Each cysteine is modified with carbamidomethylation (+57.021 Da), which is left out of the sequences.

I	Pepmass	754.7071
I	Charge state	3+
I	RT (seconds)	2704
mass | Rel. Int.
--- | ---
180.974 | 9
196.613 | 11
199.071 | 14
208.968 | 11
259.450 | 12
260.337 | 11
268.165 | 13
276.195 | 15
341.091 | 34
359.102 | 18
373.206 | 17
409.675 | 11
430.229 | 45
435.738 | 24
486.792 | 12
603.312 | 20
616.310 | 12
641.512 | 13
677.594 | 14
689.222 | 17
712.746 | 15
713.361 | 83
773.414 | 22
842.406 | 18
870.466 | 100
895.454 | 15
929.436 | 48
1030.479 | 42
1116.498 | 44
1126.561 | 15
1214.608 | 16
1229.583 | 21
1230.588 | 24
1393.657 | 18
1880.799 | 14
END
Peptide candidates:
1) LYDHPDFVELYPGIVAEER (fairly confident)
Mods: none
Formula: C105H152N24O32
Calculated mass: 2261.1004 Da
Mass error: -0.4 ppm
Share of listed intensity explained: 32%
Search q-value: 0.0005
Species: Chaetomium thermophilum
Neutral mass: 2261.099 Da
Order taken from the database: L1-E9, G13-I14, V15-R19
Labelled peaks: internal-PGI 268.17, y8++ 435.74, y5 603.31, y7 773.41, y8 870.47, b9 1116.50, b10 1229.58, b10 iso1 1230.59

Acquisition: Organism: Thermochaetoides thermophila. Mitochondrial complex I was purified from the thermophilic fungus Chaetomium thermophilum for a cryo-EM structure study. A single proteomic run checks the protein composition of the purified complex. Conditions of this sample: material: purified mitochondrial complex I. The digestion used trypsin. Tandem mass spectra were obtained on Orbitrap Fusion Lumos by means of HCD fragmentation.